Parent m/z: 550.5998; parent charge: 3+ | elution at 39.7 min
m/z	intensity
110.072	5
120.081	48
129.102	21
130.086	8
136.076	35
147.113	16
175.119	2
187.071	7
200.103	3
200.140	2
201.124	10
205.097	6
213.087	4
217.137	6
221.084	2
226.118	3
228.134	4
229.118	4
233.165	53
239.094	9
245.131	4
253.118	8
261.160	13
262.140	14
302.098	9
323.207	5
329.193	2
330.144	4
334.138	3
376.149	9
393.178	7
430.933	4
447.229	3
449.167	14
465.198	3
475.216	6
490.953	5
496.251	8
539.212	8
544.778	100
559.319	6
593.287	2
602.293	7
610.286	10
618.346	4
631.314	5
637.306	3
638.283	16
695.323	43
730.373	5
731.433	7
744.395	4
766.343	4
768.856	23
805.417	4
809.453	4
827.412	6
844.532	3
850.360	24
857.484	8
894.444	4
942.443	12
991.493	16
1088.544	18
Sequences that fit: {"LFGEDPPKEMLMDK": "99%"}
Formula: C73H116N16O23S2
Protein: Retinoblastoma-like protein 1 (RBL1, P28749)
Position in protein: 660-673
Precursor neutral mass: 1648.778 Da
Residues whose order the peaks leave open: G3-E4, M10-L11
Peak labels:
120.081: Imm-F
129.102: y1-18
130.086: y1-17
147.113: y1
187.071: internal GE
205.097: internal FG
213.087: internal DP
217.137: internal ML-28
233.165: a2
245.131: internal ML
261.160: b2
262.140: y2
302.098: internal GED
323.207: internal PPK
334.138: internal FGE
376.149: y3-17
393.178: y3
447.229: b4
449.167: internal FGED
496.251: y8^2+
544.778: y9^2+
593.287: y10-18^2+
602.293: y10^2+
637.306: y5
695.323: y12^2+
766.343: y6
768.856: y13^2+
894.444: y7
991.493: y8
1088.544: y9

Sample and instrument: The specimen is from Homo sapiens. Digestion: trypsin. Tandem mass spectra were obtained by HCD.